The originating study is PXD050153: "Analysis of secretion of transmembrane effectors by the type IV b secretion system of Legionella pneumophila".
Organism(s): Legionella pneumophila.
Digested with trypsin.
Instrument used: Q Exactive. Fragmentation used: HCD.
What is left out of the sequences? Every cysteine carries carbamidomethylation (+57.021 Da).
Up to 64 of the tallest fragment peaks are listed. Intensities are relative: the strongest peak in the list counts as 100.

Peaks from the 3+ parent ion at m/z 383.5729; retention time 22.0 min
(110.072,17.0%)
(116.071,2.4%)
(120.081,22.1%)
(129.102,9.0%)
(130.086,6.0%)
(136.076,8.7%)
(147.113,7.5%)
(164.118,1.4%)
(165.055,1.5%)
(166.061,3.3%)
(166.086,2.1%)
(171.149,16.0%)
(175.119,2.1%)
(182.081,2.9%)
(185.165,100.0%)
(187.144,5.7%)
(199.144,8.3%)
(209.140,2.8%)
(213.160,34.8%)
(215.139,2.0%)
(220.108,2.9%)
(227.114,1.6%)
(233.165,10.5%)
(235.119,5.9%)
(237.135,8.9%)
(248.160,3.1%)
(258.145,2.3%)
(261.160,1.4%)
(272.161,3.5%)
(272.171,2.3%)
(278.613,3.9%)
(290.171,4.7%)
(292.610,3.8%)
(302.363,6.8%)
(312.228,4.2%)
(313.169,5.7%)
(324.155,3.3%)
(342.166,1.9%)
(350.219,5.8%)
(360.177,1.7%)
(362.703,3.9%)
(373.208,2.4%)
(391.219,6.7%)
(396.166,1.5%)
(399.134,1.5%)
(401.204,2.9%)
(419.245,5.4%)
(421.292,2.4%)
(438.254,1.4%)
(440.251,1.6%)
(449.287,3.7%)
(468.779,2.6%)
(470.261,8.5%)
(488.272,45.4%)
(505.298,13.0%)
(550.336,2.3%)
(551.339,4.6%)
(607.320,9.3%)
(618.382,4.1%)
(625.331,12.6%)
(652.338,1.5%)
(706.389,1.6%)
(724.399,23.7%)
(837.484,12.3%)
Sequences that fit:
1. LVVIVHPTE(me)K - 90%
Chemical formula: C54H93N13O14
Calculated monoisotopic mass: 1147.6965 Da
Error: +0.3 ppm
Bond coverage: 8 of 9
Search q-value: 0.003
Protein: Small ribosomal subunit protein uS10 (rpsJ, Q5ZYP4)
Location: 74-83
Fragment assignments:
- a2, 185.165
- y4, 488.272
- b2, 213.160
- y6, 724.399
- immonium H, 110.072
- int(VV-CO), 171.149
- y5, 625.331
- y7, 837.484
- y5-H2O, 607.320
- y1-H2O, 129.102
- int(VH), 237.135
- y4-H2O, 470.261
- int(VV), 199.144
- y1, 147.113
- y3, 391.219
- y1-NH3, 130.086
- int(HP), 235.119
- int(IVH), 350.219
- y5²⁺, 313.169
- y7²⁺, 419.245
- y2, 290.171
- b3, 312.228
- y6²⁺, 362.703
- int(VIVH), 449.287
- y2-H2O, 272.161
- int(PTE(me)-H2O), 324.155
- int(VH-CO), 209.140
- y8²⁺, 468.779
- y3-H2O, 373.208
- int(PTE(me)), 342.166
- y6-H2O, 706.389